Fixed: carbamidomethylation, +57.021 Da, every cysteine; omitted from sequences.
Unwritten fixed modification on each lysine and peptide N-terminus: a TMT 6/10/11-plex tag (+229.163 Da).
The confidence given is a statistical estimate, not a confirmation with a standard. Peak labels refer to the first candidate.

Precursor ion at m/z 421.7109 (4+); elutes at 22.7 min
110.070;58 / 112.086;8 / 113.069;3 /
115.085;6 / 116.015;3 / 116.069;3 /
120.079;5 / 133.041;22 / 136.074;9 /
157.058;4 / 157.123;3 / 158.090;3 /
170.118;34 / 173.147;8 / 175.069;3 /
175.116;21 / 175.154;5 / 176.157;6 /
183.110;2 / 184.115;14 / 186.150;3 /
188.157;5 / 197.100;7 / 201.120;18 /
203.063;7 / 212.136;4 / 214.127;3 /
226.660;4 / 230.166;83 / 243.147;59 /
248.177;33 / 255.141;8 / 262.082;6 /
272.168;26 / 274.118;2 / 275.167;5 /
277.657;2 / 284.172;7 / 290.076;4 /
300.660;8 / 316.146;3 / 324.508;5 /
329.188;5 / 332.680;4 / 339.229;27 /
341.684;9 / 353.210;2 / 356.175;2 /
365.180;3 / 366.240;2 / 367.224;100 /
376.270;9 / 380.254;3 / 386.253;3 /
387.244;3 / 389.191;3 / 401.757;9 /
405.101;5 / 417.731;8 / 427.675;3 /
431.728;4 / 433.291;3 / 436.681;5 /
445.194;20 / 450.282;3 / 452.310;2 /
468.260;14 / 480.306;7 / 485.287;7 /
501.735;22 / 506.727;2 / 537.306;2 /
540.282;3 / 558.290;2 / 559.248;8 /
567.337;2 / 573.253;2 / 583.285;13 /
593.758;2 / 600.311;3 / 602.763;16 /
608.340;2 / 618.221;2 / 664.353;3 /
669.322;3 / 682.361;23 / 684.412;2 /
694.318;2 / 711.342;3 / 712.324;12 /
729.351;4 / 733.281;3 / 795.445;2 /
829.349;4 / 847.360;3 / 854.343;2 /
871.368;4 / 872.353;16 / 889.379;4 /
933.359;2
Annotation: 367.224 b1, 230.166 intact tag, 243.147 y4²⁺, 110.070 immonium H, 339.229 a1, 272.168 y2, 682.361 b4, 501.735 y8²⁺, 133.041 immonium C(cam), 175.116 y1, 445.194 y7²⁺, 201.120 IS internal, 872.353 y7-NH3, 602.763 y10²⁺, 184.115 b1²⁺, 468.260 y4-NH3, 583.285 y5-NH3, 712.324 y6-NH3, 341.684 b4²⁺, 255.141 y2-NH3, 112.086 immonium R-NH3, 300.660 y5²⁺, 559.248 y9²⁺, 485.287 y4, 480.306 b2, 284.172 b3²⁺, 203.063 SD internal, 262.082 CE-CO internal, 436.681 y7-NH3²⁺, 275.167 b3-H2O²⁺, 405.101 CEN(deam) internal, 871.368 y7-H2O, 332.680 b4-H2O²⁺, 889.379 y7, 290.076 CE internal, 729.351 y6, 158.090 y1-NH3, 711.342 y6-H2O, 600.311 y5, 365.180 y6²⁺, 214.127 GR internal, 664.353 b4-H2O, 175.069 SD-CO internal, 316.146 ISD internal, 593.758 y10-H2O²⁺, 356.175 y6-H2O²⁺, 183.110 IS-H2O internal, 567.337 b3, 795.445 b5, 274.118 IC internal, 452.310 a2
Shortlist:
1) HISDICEN(deam)GRPR (prob. 99%)
PTMs: deamidation on N8 | Calculated monoisotopic mass: 1682.8361 Da | Backbone bonds with an ion: 10 of 11 | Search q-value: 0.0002 | Organism: Mus musculus | Neutral mass: 1682.814 Da | Residues the ladder does not order: G9-R10

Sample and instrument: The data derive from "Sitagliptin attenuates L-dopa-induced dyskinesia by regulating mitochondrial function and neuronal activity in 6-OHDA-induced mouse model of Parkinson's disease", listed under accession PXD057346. Organism(s): Mus musculus. Sample conditions: run type: fraction series; material: striatum; mixed conditions: vehicle + L-dopa and sitagliptin + L-dopa; fraction: fraction 01. The digesting enzyme was trypsin. Precursors were fragmented using HCD; instrument: Orbitrap Exploris 240.